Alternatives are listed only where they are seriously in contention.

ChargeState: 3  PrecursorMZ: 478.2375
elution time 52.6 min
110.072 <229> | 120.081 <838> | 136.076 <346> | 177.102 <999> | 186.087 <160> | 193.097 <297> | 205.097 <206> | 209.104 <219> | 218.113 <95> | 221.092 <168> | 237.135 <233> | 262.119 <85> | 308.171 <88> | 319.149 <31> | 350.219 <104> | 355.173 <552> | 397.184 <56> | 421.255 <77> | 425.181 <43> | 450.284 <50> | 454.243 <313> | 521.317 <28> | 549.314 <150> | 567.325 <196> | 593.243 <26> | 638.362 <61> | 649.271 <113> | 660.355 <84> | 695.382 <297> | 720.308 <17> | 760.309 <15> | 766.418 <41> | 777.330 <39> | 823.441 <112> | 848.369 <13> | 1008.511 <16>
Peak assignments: 218.113 y2; 355.173 y3; 454.243 y4; 567.325 y5; 638.362 y6; 695.382 y7; 766.418 y8; 823.441 y9; 205.097 b2; 262.119 b3; 425.181 b4; 649.271 b7-H2O; 720.308 b8-H2O; 777.330 b9-H2O; 848.369 b10-H2O; 177.102 a2; 397.184 a4; 186.087 GQ internal; 193.097 GY-CO internal; 209.104 HA internal; 221.092 GY internal; 237.135 VH internal; 308.171 VHA internal; 350.219 LVH internal; 421.255 ALVH internal; 110.072 immonium H; 120.081 immonium F; 136.076 immonium Y
Rank 1: GFGYGQGAGALVHAQ [confident, 99%]
Modifications: none; Formula: C64H93N19O19; Precursor error: +0.8 ppm; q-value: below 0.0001; Order not fixed by the main ion series: G1-F2, G5-Q6, A14-Q15

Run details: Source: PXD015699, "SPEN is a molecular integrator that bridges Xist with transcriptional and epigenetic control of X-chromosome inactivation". The biological source of the sample is Mus musculus. Conditions of this sample: material: nuclear extract; extract: GFP-trap immunoprecipitate. Digestion was done with trypsin. Instrument: Q Exactive HF-X, HCD.